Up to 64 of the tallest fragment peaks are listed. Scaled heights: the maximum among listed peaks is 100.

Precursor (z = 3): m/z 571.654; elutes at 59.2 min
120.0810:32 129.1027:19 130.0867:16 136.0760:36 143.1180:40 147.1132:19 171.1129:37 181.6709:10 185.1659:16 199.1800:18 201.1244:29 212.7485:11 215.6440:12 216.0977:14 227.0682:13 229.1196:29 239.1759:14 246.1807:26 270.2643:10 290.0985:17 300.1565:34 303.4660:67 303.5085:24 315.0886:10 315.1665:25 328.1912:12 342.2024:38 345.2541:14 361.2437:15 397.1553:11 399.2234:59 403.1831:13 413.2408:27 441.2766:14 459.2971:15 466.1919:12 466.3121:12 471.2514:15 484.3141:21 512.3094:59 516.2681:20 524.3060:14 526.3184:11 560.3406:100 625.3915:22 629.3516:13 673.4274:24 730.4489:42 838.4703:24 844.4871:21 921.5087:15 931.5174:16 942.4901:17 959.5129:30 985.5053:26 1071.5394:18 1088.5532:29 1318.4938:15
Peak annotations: 129.1027: y1-H2O, 130.0867: y1-NH3, 143.1180: a2, 147.1132: y1, 171.1129: b2, 201.1244: LD-CO internal, 216.0977: TN internal, 229.1196: LD internal, 246.1807: y2, 300.1565: ALD internal, 315.1665: TNV internal, 342.2024: LDL internal, 345.2541: y3, 399.2234: b4, 413.2408: ALDL internal, 459.2971: y4, 471.2514: y9-H2O^2, 484.3141: a5, 512.3094: b5, 560.3406: y5, 625.3915: b6, 673.4274: y6, 730.4489: y7, 844.4871: y8, 942.4901: y9-NH3, 959.5129: y9, 1071.5394: y10-NH3, 1088.5532: y10
Candidates, best first:
1. VALDLIEDNGLTNVVK (confidence 99%)
PTMs: none
Bond coverage: 13 of 15
Taxon: Drosophila melanogaster

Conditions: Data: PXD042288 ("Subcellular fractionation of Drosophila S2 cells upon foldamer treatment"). The sample originates from Drosophila melanogaster. Recorded for this sample: material: cultured cells; medium: Schneider's Drosophila medium; time: 48 h. Enzyme used for proteolysis: trypsin. Instrument and fragmentation method: Q Exactive HF, HCD.